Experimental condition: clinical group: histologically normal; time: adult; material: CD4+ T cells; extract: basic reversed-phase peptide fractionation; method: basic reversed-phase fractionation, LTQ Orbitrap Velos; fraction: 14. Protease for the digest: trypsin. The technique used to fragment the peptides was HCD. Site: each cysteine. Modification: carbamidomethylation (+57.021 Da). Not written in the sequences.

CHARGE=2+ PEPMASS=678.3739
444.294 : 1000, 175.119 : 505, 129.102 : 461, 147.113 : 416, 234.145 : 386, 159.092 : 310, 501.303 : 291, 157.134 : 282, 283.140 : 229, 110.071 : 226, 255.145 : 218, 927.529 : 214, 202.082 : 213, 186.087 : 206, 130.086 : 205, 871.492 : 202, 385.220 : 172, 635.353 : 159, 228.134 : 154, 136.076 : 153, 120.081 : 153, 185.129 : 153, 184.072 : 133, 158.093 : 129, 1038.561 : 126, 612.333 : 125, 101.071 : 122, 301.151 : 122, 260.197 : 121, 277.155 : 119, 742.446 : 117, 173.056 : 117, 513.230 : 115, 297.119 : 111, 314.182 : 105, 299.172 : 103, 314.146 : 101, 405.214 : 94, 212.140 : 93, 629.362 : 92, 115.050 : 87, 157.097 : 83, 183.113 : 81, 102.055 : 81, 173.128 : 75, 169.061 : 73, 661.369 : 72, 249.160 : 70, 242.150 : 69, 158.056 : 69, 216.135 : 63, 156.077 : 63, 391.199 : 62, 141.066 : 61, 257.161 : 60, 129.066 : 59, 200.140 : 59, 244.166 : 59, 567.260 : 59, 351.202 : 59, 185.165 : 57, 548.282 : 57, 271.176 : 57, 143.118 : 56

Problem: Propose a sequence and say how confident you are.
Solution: [+43.0058]-GTVQGQLQGPISK
Estimated confidence: very strong
Other candidates: none found

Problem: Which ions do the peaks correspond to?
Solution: Q immonium at 101.071, y1-18 at 129.102, y1-17 at 130.086, y1 at 147.113, b2-18 at 184.072, b2 at 202.082, y2-18 at 216.135, y2 at 234.145, b3-18 at 283.140, internal GQL at 299.172, b3 at 301.151, internal QGQ at 314.146, y5 at 501.303, y6-17 at 612.333, y6 at 629.362, y7 at 742.446, y9 at 927.529, y10-17 at 1038.561

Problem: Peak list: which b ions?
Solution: b2 and b3.